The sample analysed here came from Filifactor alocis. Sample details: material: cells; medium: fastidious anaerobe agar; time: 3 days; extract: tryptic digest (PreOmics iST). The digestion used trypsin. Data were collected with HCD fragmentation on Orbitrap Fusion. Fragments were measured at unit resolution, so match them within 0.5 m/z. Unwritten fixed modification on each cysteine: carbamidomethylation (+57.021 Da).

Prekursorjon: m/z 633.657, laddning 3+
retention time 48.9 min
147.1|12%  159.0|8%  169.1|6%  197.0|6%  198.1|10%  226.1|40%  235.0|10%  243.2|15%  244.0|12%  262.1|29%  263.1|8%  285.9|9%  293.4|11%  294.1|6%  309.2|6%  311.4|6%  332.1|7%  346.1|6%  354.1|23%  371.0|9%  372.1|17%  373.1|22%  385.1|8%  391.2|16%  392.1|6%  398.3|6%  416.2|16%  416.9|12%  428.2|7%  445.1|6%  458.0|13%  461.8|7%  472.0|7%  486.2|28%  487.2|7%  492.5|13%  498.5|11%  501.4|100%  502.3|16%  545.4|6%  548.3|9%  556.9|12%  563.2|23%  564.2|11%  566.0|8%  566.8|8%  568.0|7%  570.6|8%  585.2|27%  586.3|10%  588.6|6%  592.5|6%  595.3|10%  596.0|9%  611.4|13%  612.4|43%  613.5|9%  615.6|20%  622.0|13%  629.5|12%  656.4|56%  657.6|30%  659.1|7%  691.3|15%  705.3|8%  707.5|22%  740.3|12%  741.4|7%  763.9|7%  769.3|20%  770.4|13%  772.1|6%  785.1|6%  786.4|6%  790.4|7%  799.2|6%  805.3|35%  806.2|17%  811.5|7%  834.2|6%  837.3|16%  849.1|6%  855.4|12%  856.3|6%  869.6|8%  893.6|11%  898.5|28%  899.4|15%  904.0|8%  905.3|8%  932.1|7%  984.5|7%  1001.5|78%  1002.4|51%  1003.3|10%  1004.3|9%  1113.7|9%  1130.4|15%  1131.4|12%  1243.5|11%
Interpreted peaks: 147.1 -> y1+ +K, 262.1 -> y2+ +D, 391.2 -> y3+ +E, 563.2 -> y5+ +GD, 691.3 -> y6+ +K, 346.1 -> y6++, 805.3 -> y7+ +N, 1001.5 -> y9+ +PV, 501.4 -> y9++, 1130.4 -> y10+ +E, 566.0 -> y10++, 1243.5 -> y11+ +I, 707.5 -> y13++ +VA, 763.9 -> y14++ +L, 837.3 -> y15++ +M(ox), 226.1 -> b2+ +PQ, 373.1 -> b3+ +M(ox), 486.2 -> b4+ +L, 585.2 -> b5+ +V, 656.4 -> b6+ +A, 769.3 -> b7+ +I, 898.5 -> b8+ +E, 498.5 -> b9++ +P, 984.5 -> y9-NH3+, 198.1 -> a2+, 392.1 -> y3+ 13C, 487.2 -> b4+ 13C, 564.2 -> y5+ 13C, 586.3 -> b5+ 13C, 770.4 -> b7+ 13C, 806.2 -> y7+ 13C, 899.4 -> b8+ 13C, 1002.4 -> y9+ 13C, 1131.4 -> y10+ 13C
Leading candidate: PQM(ox)LVAIEPVNKGDEDK (confidence 99%)
Modifications: oxidation on M3 | Calculated mass: 1897.9455 Da | Bonds covered: 14 of 16 | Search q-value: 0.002 | Protein match: Translation elongation factor G (HMPREF0389_01086, D6GQW0) | Organism: Filifactor alocis